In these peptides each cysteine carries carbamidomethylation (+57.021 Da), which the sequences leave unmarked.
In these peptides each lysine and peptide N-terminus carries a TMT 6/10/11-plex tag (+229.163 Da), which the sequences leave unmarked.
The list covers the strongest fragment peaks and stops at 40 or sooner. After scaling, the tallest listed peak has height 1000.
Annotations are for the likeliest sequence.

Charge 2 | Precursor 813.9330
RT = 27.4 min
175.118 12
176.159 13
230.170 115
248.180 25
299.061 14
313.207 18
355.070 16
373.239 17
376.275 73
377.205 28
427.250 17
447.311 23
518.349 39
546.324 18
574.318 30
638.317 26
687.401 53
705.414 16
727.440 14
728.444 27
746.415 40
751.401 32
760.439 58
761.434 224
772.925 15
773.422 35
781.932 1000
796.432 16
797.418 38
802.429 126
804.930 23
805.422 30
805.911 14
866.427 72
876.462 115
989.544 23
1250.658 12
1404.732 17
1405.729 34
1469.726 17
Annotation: [(376.275, "y1 +K"), (447.311, "y2 +A"), (518.349, "y3 +A"), (761.434, "y6 +GGE"), (876.462, "y7 +N(deam)"), (989.544, "y8 +I"), (1250.658, "y10 +NF"), (377.205, "b1 +M(ox)"), (638.317, "b3 +NF"), (751.401, "b4 +I"), (866.427, "b5 +N(deam)"), (427.250, "b2-CH4SO"), (574.318, "b3-CH4SO"), (687.401, "b4-CH4SO"), (802.429, "b5-CH4SO"), (781.932, "p-CH4SO++"), (804.930, "p-H2O++"), (805.422, "p-NH3++"), (230.170, "tag ion")]
Candidate peptides: {"M(ox)NFIN(deam)GGEAAK": "almost certain"}
Molecular formula: C65[13C]8H117N15[15N]2O22S; Calculated monoisotopic mass: 1625.8489 Da; Precursor error: +1.6 ppm; Share of listed intensity explained: 81%; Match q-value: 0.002; Protein: ABC transporter ATP-binding protein (DQK91_11135, A0A6P1ZG30); Species: Oceanidesulfovibrio marinus; Precursor neutral mass: 1625.851 Da; Residues the ladder does not order: N2-F3, G6-E8

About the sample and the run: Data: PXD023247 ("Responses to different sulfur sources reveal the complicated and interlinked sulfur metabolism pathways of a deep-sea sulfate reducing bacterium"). The sample was taken from Oceanidesulfovibrio marinus. Sample conditions: run type: fraction series; strain: CS1; material: cells. Proteolysis was carried out with trypsin. Data were collected with HCD fragmentation on Q Exactive Plus.